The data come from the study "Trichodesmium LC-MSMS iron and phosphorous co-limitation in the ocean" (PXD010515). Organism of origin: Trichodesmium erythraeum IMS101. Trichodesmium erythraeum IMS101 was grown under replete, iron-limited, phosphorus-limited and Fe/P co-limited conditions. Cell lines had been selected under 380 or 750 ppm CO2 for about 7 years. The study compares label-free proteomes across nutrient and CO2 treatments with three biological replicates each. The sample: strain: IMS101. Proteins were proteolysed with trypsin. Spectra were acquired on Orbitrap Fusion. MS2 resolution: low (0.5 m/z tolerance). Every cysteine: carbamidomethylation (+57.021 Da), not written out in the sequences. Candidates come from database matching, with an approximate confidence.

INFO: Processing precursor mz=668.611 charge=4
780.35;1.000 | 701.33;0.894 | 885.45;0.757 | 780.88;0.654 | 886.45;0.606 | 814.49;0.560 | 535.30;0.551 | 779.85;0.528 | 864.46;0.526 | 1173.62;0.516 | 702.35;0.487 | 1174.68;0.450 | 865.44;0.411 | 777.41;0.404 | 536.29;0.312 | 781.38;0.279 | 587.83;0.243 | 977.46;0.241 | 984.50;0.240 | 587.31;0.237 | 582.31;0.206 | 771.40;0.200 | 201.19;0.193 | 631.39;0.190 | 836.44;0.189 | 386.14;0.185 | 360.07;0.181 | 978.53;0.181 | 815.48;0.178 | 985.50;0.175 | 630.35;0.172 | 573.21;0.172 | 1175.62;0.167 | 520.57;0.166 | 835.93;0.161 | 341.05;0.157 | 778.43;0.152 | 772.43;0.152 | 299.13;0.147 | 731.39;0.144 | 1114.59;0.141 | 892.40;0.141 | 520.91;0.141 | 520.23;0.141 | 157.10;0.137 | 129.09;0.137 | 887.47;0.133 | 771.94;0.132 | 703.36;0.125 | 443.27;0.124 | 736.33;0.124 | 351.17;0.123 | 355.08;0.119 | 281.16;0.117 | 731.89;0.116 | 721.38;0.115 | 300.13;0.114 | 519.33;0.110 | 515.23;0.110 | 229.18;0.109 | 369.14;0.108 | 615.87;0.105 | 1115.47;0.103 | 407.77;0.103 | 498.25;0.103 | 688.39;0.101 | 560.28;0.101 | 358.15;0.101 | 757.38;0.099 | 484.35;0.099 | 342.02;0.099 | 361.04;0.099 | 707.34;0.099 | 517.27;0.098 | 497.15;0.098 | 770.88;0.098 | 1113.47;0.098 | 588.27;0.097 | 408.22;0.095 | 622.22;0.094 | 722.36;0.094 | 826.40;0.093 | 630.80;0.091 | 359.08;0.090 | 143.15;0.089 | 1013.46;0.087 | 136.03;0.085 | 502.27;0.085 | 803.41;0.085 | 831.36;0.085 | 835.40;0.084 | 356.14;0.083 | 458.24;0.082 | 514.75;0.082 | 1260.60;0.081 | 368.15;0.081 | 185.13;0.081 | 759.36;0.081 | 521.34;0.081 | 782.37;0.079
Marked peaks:
m/z 129.09: y1-H2O
m/z 351.17: b6 2+
m/z 355.08: b3
m/z 407.77: b7 2+
m/z 443.27: b8 2+
m/z 502.27: b4
m/z 517.27: y5-H2O
m/z 535.30: y5
m/z 630.35: b5
m/z 630.80: y13 2+
m/z 701.33: b6
m/z 702.35: b6 13C
m/z 731.39: y15 2+
m/z 759.36: y8-H2O
m/z 777.41: y8
m/z 778.43: y8 13C
m/z 780.35: y16 2+
m/z 814.49: b7
m/z 815.48: b7 13C
m/z 864.46: y9
m/z 885.45: b8
m/z 977.46: y10
m/z 978.53: y10 13C
m/z 984.50: b9
m/z 985.50: b9 13C
m/z 1113.47: b10
m/z 1173.62: y12
m/z 1174.68: y12 13C
m/z 1260.60: y13
First choice: KPEFQAIAVEPSNSPVLSGGKPGPHK (confidence 0.99)
Modifications: none
Molecular formula: C120H191N33O36
Calculated monoisotopic mass: 2670.4129 Da
Explained intensity: 45%
Cleavages seen: 15 of 25
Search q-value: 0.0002
From protein: Cysteine synthase (Tery_1235, Q116I9)
Precursor neutral mass: 2670.415 Da
Residues whose order the peaks leave open: K1-E3, S12-N13, P15-V16, G19-K21, P22-K26